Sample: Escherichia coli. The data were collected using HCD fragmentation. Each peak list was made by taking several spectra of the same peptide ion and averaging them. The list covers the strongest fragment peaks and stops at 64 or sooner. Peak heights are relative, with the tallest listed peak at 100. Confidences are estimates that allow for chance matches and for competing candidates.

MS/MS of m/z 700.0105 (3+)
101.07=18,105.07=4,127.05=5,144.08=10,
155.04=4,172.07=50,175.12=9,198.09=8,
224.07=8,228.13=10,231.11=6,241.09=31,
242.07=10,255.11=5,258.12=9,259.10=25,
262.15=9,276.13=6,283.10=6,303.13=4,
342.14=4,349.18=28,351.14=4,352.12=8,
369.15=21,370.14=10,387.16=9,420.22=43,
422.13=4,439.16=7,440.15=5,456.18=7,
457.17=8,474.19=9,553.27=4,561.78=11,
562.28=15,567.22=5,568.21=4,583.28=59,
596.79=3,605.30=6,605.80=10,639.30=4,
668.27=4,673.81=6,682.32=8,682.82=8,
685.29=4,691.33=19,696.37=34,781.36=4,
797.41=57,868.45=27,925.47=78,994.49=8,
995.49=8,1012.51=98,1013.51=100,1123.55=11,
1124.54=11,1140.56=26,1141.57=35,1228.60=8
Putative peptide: PMIAMRNGSQSGATLYASSR, probability 0.99
Modifications: none
Calculated monoisotopic mass: 2097.0095 Da
Matched intensity: 76%
Species: Escherichia coli
Fragment annotation: 101.07 = imm Q, 144.08 = internal NG-CO, 172.07 = internal NG, 175.12 = y1, 241.09 = internal NGS-H2O, 259.10 = internal NGS, 262.15 = y2, 303.13 = internal SQS, 349.18 = y3, 387.16 = internal NGSQ, 420.22 = y4, 561.78 = y11-H2O++, 562.28 = y11-H2O++ isotope, 583.28 = y5, 605.30 = y12-H2O++, 696.37 = y6, 797.41 = y7, 868.45 = y8, 925.47 = y9, 994.49 = y10-H2O, 995.49 = y10-H2O isotope, 1012.51 = y10, 1013.51 = y10 isotope, 1123.55 = y11-NH3, 1124.54 = y11-NH3 isotope, 1140.56 = y11, 1141.57 = y11 isotope